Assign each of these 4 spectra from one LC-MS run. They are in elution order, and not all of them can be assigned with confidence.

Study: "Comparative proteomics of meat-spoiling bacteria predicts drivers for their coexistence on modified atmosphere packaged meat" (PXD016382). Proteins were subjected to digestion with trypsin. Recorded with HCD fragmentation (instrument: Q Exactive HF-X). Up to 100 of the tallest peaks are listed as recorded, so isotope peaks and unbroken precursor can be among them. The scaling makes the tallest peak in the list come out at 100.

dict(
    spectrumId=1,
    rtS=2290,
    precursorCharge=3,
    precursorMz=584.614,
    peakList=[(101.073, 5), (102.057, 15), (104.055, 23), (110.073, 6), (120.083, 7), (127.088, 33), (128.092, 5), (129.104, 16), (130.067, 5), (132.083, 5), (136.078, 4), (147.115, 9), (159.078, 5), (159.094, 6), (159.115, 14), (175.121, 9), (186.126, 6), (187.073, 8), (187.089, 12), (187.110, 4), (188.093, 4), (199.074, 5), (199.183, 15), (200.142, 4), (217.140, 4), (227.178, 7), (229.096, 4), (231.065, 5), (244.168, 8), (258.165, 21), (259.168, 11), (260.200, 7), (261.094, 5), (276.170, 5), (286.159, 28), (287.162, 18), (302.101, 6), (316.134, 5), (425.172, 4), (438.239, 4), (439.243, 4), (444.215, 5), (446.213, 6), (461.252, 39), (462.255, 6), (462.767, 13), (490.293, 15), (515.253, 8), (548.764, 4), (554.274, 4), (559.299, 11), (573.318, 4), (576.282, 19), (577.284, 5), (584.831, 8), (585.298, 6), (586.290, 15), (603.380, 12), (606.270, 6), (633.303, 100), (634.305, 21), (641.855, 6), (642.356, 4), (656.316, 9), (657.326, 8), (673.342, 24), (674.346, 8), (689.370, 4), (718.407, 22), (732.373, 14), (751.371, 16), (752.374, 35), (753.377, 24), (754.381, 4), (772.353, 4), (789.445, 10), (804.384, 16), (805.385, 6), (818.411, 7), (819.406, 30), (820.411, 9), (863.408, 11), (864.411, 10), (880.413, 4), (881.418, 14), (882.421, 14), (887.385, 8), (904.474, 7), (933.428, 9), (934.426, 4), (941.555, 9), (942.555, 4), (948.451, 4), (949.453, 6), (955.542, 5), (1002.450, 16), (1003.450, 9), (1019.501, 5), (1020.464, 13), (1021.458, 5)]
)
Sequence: KGEMINMESVGN[Deamidated]GQTR
Confidence: firm
Next best: none in contention
Fragment annotation: Imm-Q at 101.073; Imm-E at 102.057; Imm-M at 104.055; y1 at 175.121; b2 at 186.126; y2 at 276.170; b4 at 446.213; y4 at 461.252; y4 13C at 462.255; b5 at 559.299; y5 at 576.282; y5 13C at 577.284; y6 at 633.303; y6 13C at 634.305; b6-NH3 at 656.316; b6 at 673.342; b6 13C at 674.346; y7 at 732.373; b7 at 804.384; b7 13C at 805.385; y8 at 819.406; y8 13C at 820.411; b8 at 933.428; b8 13C at 934.426; y9 at 948.451; b9-H2O at 1002.450; b9-H2O 13C at 1003.450; b9 at 1020.464; b9 13C at 1021.458

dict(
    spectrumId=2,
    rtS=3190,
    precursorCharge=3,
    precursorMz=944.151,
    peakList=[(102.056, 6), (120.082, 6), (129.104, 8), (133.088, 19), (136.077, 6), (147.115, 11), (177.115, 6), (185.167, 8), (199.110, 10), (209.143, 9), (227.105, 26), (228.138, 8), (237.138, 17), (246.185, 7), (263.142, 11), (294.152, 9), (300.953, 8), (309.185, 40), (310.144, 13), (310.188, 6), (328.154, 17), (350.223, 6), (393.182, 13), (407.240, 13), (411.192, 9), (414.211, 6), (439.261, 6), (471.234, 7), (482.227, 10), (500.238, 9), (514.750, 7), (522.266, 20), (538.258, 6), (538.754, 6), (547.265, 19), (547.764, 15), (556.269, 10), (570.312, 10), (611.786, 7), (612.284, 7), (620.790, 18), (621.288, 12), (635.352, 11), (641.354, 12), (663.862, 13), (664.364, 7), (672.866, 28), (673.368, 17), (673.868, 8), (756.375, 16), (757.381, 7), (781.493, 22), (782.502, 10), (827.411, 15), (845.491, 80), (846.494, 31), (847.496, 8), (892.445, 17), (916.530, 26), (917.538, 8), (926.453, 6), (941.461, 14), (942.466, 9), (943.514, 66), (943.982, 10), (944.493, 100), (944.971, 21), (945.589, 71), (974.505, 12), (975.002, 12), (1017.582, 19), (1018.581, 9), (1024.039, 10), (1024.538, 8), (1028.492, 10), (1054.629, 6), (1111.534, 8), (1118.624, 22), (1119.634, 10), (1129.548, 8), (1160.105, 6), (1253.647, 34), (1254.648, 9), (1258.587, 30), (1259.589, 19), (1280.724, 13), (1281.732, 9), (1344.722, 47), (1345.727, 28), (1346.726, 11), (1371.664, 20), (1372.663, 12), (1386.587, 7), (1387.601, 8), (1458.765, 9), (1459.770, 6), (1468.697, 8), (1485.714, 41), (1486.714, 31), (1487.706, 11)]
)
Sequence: HVLGYADANSTELNPETTAPIIDLM[Oxidation]K as its M+1 isotope
Confidence: firm
Next best: none in contention
Fragment annotation: Imm-E at 102.056; y1-H2O at 129.104; Imm-Y at 136.077; y1 at 147.115; int PE-CO at 199.110; a2 at 209.143; int PE at 227.105; int LN at 228.138; b2 at 237.138; y2 at 294.152; int PET-H2O at 310.144; int PET at 328.154; b3 at 350.223; b8 2+ at 414.211; int PIID at 439.261; b9 2+ at 471.234; int PETTA at 500.238; b10 2+ at 514.750; y4 at 522.266; b11-H2O 2+ at 556.269; b5 at 570.312; b12-H2O 2+ at 620.790; b12-H2O 2+ 13C at 621.288; y5 at 635.352; b6 at 641.354; y12-H2O 2+ at 663.862; y12-H2O 2+ 13C at 664.364; y12 2+ at 672.866; y12 2+ 13C at 673.368; y12 2+ 13C2 at 673.868; b7 at 756.375; b7 13C at 757.381; y7-CH4SO at 781.493; y7-CH4SO 13C at 782.502; b8 at 827.411; y7 at 845.491; y7 13C at 846.494; y7 13C2 at 847.496; y8 at 916.530; y8 13C at 917.538; b9 at 941.461; b9 13C at 942.466; y9 at 1017.582; y9 13C at 1018.581; b10 at 1028.492; y10-CH4SO at 1054.629; b11-H2O at 1111.534; y10 at 1118.624; y10 13C at 1119.634; b11 at 1129.548; b12 at 1258.587; b12 13C at 1259.589; y12-CH4SO at 1280.724; y12-CH4SO 13C at 1281.732; y12 at 1344.722; y12 13C at 1345.727; y12 13C2 at 1346.726; b13 at 1371.664; b13 13C at 1372.663; y13 at 1458.765; y13 13C at 1459.770; b14-NH3 at 1468.697; b14 at 1485.714; b14 13C at 1486.714; b14 13C2 at 1487.706

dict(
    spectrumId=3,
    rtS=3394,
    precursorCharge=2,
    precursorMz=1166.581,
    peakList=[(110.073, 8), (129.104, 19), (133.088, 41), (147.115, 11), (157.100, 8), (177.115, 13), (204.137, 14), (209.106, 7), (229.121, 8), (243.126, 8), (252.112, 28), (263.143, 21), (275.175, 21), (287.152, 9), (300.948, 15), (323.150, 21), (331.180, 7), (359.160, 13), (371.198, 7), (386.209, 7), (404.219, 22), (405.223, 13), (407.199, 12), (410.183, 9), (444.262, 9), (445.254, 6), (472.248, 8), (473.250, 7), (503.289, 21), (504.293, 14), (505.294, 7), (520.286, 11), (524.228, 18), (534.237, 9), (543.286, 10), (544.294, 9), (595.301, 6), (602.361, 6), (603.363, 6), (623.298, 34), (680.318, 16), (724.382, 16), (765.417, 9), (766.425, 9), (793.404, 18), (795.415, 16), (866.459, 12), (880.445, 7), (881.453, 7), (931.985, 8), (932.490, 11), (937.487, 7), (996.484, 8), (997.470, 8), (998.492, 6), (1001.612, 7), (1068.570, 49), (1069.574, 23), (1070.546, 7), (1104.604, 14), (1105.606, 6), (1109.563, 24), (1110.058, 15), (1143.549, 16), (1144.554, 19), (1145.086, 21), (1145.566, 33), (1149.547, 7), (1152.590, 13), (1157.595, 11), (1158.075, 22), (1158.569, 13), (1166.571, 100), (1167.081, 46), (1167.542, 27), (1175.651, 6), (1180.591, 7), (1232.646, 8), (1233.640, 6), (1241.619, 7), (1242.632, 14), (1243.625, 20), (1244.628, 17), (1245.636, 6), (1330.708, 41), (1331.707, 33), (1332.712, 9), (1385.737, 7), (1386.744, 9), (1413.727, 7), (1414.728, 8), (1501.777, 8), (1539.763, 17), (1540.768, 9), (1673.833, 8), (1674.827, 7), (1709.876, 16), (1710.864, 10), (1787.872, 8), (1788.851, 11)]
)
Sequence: [Carbamyl]-AHASNVGISSNVSQAAAGFLMEK
Confidence: good
Next best: none in contention
Fragment annotation: Imm-H at 110.073; y1-H2O at 129.104; y1 at 147.115; b2 at 252.112; b3 at 323.150; int VSQA at 386.209; y3 at 407.199; b4 at 410.183; y4 at 520.286; b5 at 524.228; a6 at 595.301; b6 at 623.298; b7 at 680.318; y6 at 724.382; b8 at 793.404; y7 at 795.415; y8 at 866.459; b9 at 880.445; b9 13C at 881.453; y9 at 937.487; y22 2+ at 1109.563; y22 2+ 13C at 1110.058; y11 at 1152.590; prec-NH3 2+ at 1158.075; prec-NH3 2+ 13C at 1158.569; b12 at 1180.591; y15 at 1539.763; y15 13C at 1540.768; y17 at 1709.876

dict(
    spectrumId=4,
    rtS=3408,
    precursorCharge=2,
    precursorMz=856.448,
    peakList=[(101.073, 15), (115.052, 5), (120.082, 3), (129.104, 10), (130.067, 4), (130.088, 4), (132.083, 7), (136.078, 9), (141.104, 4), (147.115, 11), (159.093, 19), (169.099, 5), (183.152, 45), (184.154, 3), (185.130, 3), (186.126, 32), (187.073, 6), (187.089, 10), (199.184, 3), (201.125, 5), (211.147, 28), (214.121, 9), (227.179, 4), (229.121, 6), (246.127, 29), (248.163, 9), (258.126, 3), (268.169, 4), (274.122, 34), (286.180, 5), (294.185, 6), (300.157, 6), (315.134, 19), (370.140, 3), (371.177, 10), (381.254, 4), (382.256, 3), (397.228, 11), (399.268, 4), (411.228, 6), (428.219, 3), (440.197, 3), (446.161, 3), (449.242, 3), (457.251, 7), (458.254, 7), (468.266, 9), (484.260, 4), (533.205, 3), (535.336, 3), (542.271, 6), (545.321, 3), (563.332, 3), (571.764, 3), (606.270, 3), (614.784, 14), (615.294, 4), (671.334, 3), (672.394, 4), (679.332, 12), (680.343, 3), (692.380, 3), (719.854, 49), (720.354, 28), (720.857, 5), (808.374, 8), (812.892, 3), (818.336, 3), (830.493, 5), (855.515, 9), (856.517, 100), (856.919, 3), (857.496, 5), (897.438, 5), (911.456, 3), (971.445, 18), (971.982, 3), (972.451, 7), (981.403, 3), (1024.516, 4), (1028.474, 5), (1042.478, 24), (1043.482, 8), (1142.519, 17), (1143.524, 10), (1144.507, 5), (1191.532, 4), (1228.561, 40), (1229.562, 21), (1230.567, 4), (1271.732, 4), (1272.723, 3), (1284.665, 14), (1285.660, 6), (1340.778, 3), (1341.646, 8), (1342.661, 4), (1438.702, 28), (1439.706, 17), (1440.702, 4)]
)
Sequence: DAQIPYLFVTN[Deamidated]NSTK
Confidence: fair
Next best: none in contention
Fragment annotation: Imm-Q at 101.073; Imm-F at 120.082; y1-H2O at 129.104; y1-NH3 at 130.088; Imm-Y at 136.078; y1 at 147.115; b2 at 187.073; y2 at 248.163; b3 at 315.134; b4 at 428.219; y4 at 449.242; y8 at 911.456; y11 at 1284.665; y11 13C at 1285.660